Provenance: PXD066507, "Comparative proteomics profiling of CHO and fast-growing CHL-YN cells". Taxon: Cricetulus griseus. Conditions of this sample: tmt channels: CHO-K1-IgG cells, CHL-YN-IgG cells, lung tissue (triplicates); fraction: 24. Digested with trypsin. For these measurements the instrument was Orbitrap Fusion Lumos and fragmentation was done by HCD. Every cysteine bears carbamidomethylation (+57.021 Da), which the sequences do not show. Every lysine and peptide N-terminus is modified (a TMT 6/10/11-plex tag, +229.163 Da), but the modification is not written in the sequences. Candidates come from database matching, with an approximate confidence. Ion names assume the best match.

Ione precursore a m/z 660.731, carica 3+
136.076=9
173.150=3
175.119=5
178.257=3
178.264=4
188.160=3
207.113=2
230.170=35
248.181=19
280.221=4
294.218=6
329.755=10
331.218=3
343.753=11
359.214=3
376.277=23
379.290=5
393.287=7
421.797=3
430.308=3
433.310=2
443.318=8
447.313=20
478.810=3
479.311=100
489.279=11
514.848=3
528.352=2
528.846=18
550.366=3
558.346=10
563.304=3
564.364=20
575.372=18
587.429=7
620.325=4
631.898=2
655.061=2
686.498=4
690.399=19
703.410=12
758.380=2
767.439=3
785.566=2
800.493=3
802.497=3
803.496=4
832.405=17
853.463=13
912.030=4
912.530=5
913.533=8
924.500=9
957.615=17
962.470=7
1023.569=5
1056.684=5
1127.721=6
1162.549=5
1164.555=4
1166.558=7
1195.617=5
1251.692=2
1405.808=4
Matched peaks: y1+ +K (376.277) | y2+ +A (447.313) | y3+ +Q (575.372) | y4+ +D (690.399) | y5+ +Y (853.463) | y6+ +A (924.500) | y7+ +V (1023.569) | y9+ +GD (1195.617) | b1+ +K (587.429) | b1++ (294.218) | b2+ +V (686.498) | b2++ (343.753) | b3+ +V (785.566) | b3++ (393.287) | b4++ +G (421.797) | b5+ +D (957.615) | b5++ (479.311) | b6+ +V (1056.684) | b6++ (528.846) | b7+ +A (1127.721) | b7++ (564.364) | b9+ +YD (1405.808) | b9++ (703.410) | b10++ +Q (767.439) | y3-NH3+ (558.346) | parent-NH3+++ (655.061) | imm Y (136.076) | whole tag (230.170)
Best candidate: KVVGDVAYDQAK
Posterior probability: 0.99
Could also be: -
Mods: only the fixed ones
Bond coverage: 11 of 11
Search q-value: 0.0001
Observed mass: 1979.171 Da
Residues whose order the peaks leave open: none